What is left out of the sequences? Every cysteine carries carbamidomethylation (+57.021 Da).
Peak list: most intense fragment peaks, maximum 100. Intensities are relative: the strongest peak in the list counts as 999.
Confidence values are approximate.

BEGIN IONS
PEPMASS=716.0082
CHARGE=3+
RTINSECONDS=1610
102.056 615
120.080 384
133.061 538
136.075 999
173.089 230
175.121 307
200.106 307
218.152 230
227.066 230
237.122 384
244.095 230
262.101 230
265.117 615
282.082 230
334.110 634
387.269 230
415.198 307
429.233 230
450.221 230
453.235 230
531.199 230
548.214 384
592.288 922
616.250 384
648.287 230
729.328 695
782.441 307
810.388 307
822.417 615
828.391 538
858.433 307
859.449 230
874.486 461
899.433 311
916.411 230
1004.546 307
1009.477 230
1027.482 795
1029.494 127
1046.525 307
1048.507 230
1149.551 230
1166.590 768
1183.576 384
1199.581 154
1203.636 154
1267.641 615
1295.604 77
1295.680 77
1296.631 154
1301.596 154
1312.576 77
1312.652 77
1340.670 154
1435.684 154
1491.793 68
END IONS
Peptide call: M(+15.99)DAPANLVAQATLSAQTNAEN
Conf.: 0.99
Formula: C87H144N26O35S
Calculated mass: 2145.0008 Da
Precursor error: +0.9 ppm
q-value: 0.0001
Explained peaks: 1027.482 is b10, 729.328 is b7, 334.110 is b3, 102.056 is imm(E), 133.061 is y1, 828.391 is b8, 616.250 is b6, 899.433 is b9, 415.198 is internal AQTN, 810.388 is b8-H2O, 244.095 is y2-H2O, 262.101 is y2, 531.199 is y5-NH3, 1009.477 is b10-H2O, 1048.507 is y10, 1199.581 is b12, 1301.596 is y13-NH3, 1295.604 is b13-NH3, 1312.652 is b13

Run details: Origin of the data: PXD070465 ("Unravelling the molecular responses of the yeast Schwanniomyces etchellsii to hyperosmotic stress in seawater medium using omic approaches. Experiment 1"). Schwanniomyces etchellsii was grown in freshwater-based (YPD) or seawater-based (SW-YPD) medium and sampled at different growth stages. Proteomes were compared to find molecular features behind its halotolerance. Conditions of this sample: organism: Schwanniomyces etchellsii; strain: CECT 11406; material: yeast cells. The protease here was trypsin. Which instrument? TripleTOF 6600+.